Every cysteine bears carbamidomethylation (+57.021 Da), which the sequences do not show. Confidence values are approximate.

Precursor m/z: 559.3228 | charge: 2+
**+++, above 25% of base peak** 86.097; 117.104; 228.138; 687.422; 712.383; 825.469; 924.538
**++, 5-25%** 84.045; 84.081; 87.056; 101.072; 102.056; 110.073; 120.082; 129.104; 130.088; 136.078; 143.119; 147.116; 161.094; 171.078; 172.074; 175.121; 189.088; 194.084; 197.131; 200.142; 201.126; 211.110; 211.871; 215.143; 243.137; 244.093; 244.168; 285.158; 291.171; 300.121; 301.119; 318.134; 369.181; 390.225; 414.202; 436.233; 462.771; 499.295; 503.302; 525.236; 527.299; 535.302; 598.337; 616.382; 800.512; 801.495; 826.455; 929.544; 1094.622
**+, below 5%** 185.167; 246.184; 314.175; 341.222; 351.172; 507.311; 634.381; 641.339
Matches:
1) TSEIALLQSR - 0.99
Modified residues: none; Elemental formula: C47H84N14O17; Precursor error: +15.3 ppm; Bonds covered: 6 of 9; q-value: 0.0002; Source protein: Dolichyl-diphosphooligosaccharide--protein glycosyltransferase subunit 1 (RPN1, P04843); Residues: 527-536; Organism: Homo sapiens; Observed mass: 1116.631 Da; Peptide ends: one end was not made by the enzyme; Residues whose order the peaks leave open: T1-S2, L7-S9
Labelled peaks:
mz,ion
86.097,Imm-L/I
687.422,y6
300.121,b3-H2O
616.382,y5
503.302,y4
800.512,y7
102.056,Imm-E
189.088,b2
318.134,b3
929.544,y8
171.078,b2-H2O
161.094,a2
175.121,y1
84.045,Imm-E-H2O
101.072,Imm-Q
314.175,int EIA

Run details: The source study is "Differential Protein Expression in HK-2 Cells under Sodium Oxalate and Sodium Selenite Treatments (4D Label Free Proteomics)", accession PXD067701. The sample was taken from Homo sapiens. The sample: strain: HK-2; material: cells. Enzymatic digestion was performed using trypsin. MS/MS on Q Exactive, fragmentation by HCD.